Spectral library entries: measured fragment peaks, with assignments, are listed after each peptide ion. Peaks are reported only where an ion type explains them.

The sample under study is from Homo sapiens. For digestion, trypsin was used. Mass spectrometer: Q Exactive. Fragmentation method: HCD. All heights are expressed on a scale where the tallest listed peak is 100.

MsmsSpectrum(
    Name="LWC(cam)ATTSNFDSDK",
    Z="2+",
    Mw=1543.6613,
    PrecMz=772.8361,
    data=[(1245.499, 96, "y11"), (1228.480, 20, "y11-NH3"), (1227.490, 15, "y11-H2O"), (1085.469, 72, "y10"), (1068.452, 7, "y10-NH3"), (1067.462, 11, "y10-H2O"), (1014.432, 71, "y9"), (996.420, 8, "y9-H2O"), (913.386, 54, "y8"), (812.338, 49, "y7"), (725.307, 30, "y6"), (708.275, 8, "y6-NH3"), (611.265, 32, "y5"), (464.197, 30, "y4"), (460.199, 20, "b3"), (349.172, 38, "y3"), (347.114, 10, "WC(cam) internal"), (333.121, 16, "C(cam)AT internal"), (319.120, 7, "WC(cam)-CO internal"), (315.111, 11, "C(cam)AT-H2O internal"), (300.169, 85, "b2"), (272.175, 100, "a2"), (262.140, 10, "y2"), (232.074, 22, "C(cam)A internal"), (204.079, 27, "C(cam)A-CO internal"), (202.081, 7, "SN internal"), (159.091, 62, "immonium W"), (147.112, 16, "y1"), (133.042, 33, "immonium C(cam)"), (130.086, 7, "y1-NH3"), (129.102, 13, "y1-H2O"), (120.080, 10, "immonium F")]
)
Certainty: 99%

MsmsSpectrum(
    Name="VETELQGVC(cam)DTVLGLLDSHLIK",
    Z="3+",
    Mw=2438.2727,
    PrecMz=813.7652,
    data=[(1739.920, 9, "y16"), (1583.834, 21, "y14"), (1423.801, 14, "y13"), (1308.772, 13, "y12"), (1214.523, 6, "b11-H2O"), (1207.733, 19, "y11"), (1108.662, 76, "y10"), (995.579, 100, "y9"), (938.558, 16, "y8"), (925.990, 11, "y17-H2O++ iso1"), (925.490, 6, "y17-H2O++"), (856.431, 9, "b8"), (838.424, 6, "b8-H2O"), (825.475, 37, "y7"), (757.363, 8, "b7"), (739.357, 6, "b7-H2O"), (712.393, 30, "y6"), (700.344, 7, "b6"), (682.332, 6, "b6-H2O"), (597.367, 30, "y5"), (572.288, 7, "b5"), (510.335, 12, "y4"), (476.177, 5, "VC(cam)DT internal"), (459.207, 10, "b4"), (453.205, 12, "LDSH internal"), (441.193, 11, "b4-H2O"), (432.151, 6, "GVC(cam)D internal"), (377.109, 13, "C(cam)DT internal"), (373.277, 7, "y3"), (360.138, 9, "ETE internal"), (359.099, 20, "C(cam)DT-H2O internal"), (344.178, 12, "TEL internal"), (342.126, 11, "ETE-H2O internal"), (340.120, 5, "DSH internal"), (338.179, 8, "SHL internal"), (330.163, 14, "b3"), (312.153, 12, "b3-H2O"), (299.168, 6, "LQG internal"), (285.153, 8, "QGV internal"), (276.062, 15, "C(cam)D internal"), (242.147, 11, "LQ internal"), (231.095, 31, "ET internal"), (229.116, 42, "b2"), (213.085, 10, "ET-H2O internal"), (203.101, 11, "ET-CO internal"), (201.121, 35, "a2")]
)
Certainty: 99%

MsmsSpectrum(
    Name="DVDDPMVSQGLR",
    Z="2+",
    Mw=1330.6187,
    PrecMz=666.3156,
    data=[(1117.524, 22, "y10"), (1002.498, 10, "y9"), (887.472, 85, "y8"), (870.443, 4, "y8-NH3"), (790.419, 17, "y7"), (659.380, 25, "y6"), (560.312, 37, "y5"), (473.283, 6, "y4"), (445.151, 4, "b4"), (444.241, 16, "y8++"), (345.221, 6, "y3"), (330.129, 7, "b3"), (328.112, 4, "DDP internal"), (229.098, 8, "PM internal"), (215.102, 27, "b2"), (201.104, 11, "PM-CO internal"), (187.107, 100, "a2"), (175.118, 9, "y1"), (158.092, 3, "y1-NH3"), (101.071, 3, "immonium Q")]
)
Certainty: 99%